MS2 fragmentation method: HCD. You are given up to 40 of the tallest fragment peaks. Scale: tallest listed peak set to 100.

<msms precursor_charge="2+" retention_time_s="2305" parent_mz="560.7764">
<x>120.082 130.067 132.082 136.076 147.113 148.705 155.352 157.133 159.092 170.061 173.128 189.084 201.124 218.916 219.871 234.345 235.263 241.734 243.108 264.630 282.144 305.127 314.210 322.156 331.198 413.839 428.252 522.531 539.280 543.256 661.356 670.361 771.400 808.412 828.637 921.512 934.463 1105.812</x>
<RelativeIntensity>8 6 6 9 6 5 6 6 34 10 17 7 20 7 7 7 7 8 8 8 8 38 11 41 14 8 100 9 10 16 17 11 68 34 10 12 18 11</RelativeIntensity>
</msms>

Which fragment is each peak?
147.11 [y1 +K], 331.20 [y3 +PS], 428.25 [y4 +P], 771.40 [y7 +TNQ], 934.46 [y8 +Y], 539.28 [y5-NH3], 322.16 [a2], 243.11 [internal-NQ], 282.14 [internal-PPS], 136.08 [Y immonium], 159.09 [W immonium]

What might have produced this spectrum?
WYTNQPPSK - near certain, 99%